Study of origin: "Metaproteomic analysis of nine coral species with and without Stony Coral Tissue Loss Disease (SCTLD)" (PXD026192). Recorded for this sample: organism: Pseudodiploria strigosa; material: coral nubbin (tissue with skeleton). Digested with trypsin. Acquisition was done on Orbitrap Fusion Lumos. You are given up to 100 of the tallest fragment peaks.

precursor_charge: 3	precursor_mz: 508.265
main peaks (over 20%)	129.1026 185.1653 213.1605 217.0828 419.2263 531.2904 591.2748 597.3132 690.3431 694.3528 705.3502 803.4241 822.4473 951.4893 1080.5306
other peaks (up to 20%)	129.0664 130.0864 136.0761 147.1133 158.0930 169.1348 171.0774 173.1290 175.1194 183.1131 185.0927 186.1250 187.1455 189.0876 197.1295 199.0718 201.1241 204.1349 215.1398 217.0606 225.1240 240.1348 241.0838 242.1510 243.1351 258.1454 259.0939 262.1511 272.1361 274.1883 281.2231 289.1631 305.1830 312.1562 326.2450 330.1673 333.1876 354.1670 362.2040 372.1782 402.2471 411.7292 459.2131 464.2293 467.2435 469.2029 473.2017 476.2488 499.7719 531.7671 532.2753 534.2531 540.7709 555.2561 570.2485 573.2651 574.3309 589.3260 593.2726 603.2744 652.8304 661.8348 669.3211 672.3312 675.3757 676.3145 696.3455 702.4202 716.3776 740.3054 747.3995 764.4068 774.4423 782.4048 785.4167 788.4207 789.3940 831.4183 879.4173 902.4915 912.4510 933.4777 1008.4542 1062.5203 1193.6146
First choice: LSELEEKYEINR
Confidence: 99%
Mods: none
Elemental formula: C66H107N17O24
Cleavages seen: 11 of 11
Neutral mass: 1521.773 Da
Residues the ladder does not order: none
Marked peaks: 175.1194 (y1); 289.1631 (y2); 402.2471 (y3); 531.2904 (y4); 694.3528 (y5); 822.4473 (y6); 411.7292 (y6²⁺); 951.4893 (y7); 476.2488 (y7²⁺); 1080.5306 (y8); 540.7709 (y8²⁺); 1193.6146 (y9); 597.3132 (y9²⁺); 661.8348 (y10²⁺); 705.3502 (y11²⁺); 201.1241 (b2); 330.1673 (b3); 158.0930 (y1-NH3); 272.1361 (y2-NH3); 933.4777 (y7-H2O); 467.2435 (y7-H2O²⁺); 1062.5203 (y8-H2O); 531.7671 (y8-H2O²⁺); 652.8304 (y10-H2O²⁺); 696.3455 (y11-H2O²⁺); 183.1131 (b2-H2O); 312.1562 (b3-H2O); 173.1290 (a2); 354.1670 (ELE-H2O internal); 372.1782 (ELE internal); 459.2131 (SELE internal); 136.0761 (Y immonium)